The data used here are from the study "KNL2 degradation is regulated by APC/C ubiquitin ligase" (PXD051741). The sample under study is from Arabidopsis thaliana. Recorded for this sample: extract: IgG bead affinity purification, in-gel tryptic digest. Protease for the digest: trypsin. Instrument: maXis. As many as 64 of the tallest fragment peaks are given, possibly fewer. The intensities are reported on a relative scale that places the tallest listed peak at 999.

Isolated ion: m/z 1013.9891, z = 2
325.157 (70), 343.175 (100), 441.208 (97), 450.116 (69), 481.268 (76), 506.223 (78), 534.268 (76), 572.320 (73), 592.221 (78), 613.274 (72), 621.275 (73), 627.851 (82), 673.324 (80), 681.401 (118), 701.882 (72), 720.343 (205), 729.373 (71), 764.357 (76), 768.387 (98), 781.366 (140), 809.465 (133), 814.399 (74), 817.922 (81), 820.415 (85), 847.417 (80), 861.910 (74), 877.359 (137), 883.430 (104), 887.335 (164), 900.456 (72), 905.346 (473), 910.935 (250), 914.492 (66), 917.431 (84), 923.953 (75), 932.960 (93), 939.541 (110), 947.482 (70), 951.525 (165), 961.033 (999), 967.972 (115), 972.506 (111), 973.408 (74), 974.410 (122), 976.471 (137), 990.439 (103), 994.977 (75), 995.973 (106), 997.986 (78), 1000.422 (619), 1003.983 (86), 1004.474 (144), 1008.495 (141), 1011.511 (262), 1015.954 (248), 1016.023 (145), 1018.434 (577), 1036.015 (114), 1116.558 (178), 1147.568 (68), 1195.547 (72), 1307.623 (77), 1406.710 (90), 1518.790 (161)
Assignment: EGRPWIGDPADIVLDETSG [strong, 90%]
Formula: C88H135N23O32
Error: -0.3 ppm
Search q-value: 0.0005
Stretches of unproven order: E1-R3, P4-D8, A10-I12, L14-D15, E16-T17
Annotation: 325.157 b3-H2O+, 343.175 b3+, 621.275 y6+, 720.343 y7+, 817.922 b15++, 923.953 b17-H2O++, 932.960 b17++, 967.972 b18-NH3++, 976.471 b18++, 1008.495 b9+, 1116.558 y11+, 1307.623 b12+, 1406.710 b13+